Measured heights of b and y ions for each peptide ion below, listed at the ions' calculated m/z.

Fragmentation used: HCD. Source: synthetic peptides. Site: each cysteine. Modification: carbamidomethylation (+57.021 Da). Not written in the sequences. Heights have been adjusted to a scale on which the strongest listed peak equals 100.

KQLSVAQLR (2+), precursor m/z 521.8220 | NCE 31
175.119	6 y1,
257.161	8 b2,
288.203	2 y2,
370.245	7 b3,
416.262	3 y3,
457.277	1 b4,
457.775	1 y8^2+,
487.299	18 y4,
556.345	2 b5,
586.367	12 y5,
673.399	54 y6,
786.483	100 y7,
914.542	61 y8

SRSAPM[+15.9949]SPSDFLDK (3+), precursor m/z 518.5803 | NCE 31
147.113	24 y1,
201.608	2 b4^2+,
250.135	100 b5^2+,
262.140	19 y2,
323.652	52 b6^2+,
331.172	3 b3,
367.169	14 b7^2+,
375.224	12 y3,
402.210	96 b4,
411.206	56 y7^2+,
454.722	5 y8^2+,
499.262	4 b5,
522.292	25 y4,
576.766	6 y10^2+,
637.319	27 y5,
646.298	32 b6,
724.351	34 y6,
733.330	22 b7,
821.404	77 y7,
908.436	34 y8,
1055.471	2 y9

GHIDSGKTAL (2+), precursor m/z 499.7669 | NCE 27
132.102	5 y1,
195.088	100 b2,
203.139	9 y2,
304.187	5 y3,
308.172	34 b3,
348.177	3 b7^2+,
398.701	9 b8^2+,
423.199	12 b4,
432.282	2 y4,
434.220	35 b9^2+,
471.256	11 y9^2+,
489.303	5 y5,
510.231	5 b5,
567.252	5 b6,
576.335	14 y6,
691.362	40 y7,
695.347	16 b7,
796.395	6 b8,
804.446	50 y8,
867.432	3 b9

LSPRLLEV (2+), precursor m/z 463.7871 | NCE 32
118.086	24 y1,
201.123	23 b2,
247.129	2 y2,
363.729	6 y6^2+,
454.277	5 b4,
567.361	8 b5,
629.398	2 y5,
680.445	12 b6,
726.451	100 y6,
809.488	17 b7,
813.483	24 y7

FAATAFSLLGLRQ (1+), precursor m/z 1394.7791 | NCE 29
303.178	11 y2,
462.235	13 b5,
586.367	17 y5,
609.303	13 b6,
809.419	17 b8,
922.503	16 b9,
979.525	12 b10,
1248.710	100 b12

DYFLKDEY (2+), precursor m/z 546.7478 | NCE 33
182.081	91 y1,
279.098	74 b2,
407.703	4 y6^2+,
426.166	26 b3,
554.246	100 y4,
667.330	74 y5,
782.372	9 b6,
814.398	78 y6,
911.415	17 b7

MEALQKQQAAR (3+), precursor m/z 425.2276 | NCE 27
175.119	7 y1,
246.156	5 y2,
261.090	34 b2,
317.193	10 y3,
332.127	12 b3,
351.206	11 y6^2+,
415.236	16 y7^2+,
445.252	16 y4,
471.778	27 y8^2+,
507.296	100 y9^2+,
571.817	53 y10^2+,
573.310	27 y5,
701.405	20 y6,
829.464	10 y7